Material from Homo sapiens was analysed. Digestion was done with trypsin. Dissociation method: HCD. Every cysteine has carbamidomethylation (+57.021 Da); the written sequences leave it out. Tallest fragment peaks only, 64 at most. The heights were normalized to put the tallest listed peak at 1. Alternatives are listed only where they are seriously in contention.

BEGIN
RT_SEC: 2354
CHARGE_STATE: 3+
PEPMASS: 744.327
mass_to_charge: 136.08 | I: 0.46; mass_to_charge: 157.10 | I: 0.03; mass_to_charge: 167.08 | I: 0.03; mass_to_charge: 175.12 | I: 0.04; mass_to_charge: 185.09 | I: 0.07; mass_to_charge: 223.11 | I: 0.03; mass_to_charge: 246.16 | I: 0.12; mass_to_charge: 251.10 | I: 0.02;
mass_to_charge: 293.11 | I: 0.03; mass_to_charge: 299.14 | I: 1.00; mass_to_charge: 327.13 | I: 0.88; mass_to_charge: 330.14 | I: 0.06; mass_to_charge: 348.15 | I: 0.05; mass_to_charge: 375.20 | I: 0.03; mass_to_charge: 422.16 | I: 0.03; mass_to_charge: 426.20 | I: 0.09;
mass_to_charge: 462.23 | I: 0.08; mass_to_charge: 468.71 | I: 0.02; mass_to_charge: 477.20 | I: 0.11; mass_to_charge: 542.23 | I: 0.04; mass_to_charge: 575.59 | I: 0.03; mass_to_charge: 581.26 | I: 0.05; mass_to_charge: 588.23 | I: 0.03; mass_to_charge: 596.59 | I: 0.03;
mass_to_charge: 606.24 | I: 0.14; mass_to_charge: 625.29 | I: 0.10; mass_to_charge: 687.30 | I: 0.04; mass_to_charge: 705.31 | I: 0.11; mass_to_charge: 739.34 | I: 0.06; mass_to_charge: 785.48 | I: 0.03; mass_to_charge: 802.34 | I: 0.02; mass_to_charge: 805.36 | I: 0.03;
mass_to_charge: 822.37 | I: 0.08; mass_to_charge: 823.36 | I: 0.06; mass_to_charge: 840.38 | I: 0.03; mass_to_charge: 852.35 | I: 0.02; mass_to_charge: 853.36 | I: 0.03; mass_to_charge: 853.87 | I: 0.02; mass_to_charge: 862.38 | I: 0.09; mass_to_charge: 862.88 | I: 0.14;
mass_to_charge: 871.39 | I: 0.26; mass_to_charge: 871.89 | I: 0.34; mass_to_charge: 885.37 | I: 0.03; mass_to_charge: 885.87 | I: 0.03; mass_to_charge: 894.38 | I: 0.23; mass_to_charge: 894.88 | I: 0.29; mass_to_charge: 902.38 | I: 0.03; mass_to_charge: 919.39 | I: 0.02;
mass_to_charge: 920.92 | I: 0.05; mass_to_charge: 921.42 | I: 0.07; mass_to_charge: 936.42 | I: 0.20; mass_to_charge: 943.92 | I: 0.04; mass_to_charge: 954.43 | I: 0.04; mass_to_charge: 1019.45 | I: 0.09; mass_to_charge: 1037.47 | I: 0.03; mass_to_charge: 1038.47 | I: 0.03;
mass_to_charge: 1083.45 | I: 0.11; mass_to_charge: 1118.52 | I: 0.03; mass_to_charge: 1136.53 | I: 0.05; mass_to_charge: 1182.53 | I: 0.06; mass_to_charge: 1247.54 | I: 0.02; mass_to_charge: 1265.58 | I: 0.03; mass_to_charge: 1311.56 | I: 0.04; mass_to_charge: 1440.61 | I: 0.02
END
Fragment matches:
  175.12 y1 +R
  246.16 y2 +A
  375.20 y3 +E
  462.23 y4 +S
  625.29 y5 +Y
  739.34 y6 +N
  840.38 y7 +T
  954.43 y8 +N
  327.13 b2 +YY
  426.20 b3 +V
  223.11 y4-NH3^2+
  822.37 y7-H2O
  823.36 y7-NH3
  936.42 y8-H2O
  468.71 y8-H2O^2+
  1037.47 y9-CH4SO
  1083.45 y9-H2O
  542.23 y9-H2O^2+
  1136.53 y10-CH4SO
  1182.53 y10-H2O
  1265.58 y11-CH4SO
  1311.56 y11-H2O
  1440.61 y12-H2O
  802.34 y13-H2O^2+
  894.38 y15-H2O^2+
  299.14 a2
  157.10 internal PS-CO
  167.08 internal PS-H2O
  185.09 internal PS
  251.10 internal SY
  293.11 internal YE
  330.14 internal PSY-H2O
  348.15 internal PSY
  422.16 internal YEE
  477.20 internal PSYE
  606.24 internal PSYEE
  705.31 internal PSYEEV
  136.08 imm Y
  894.88 y15-H2O^2+ isotope
  1038.47 y9-CH4SO isotope
Rank 1: YYVPSYEEVM[Oxidation]NTNYSEAR 0.99
PTMs: oxidation on M10
Chemical formula: C98H139N23O35S
Matched intensity: 76%
Taxon: Homo sapiens
Neutral mass: 2229.959 Da
Order not shown by the fragments: P4-M10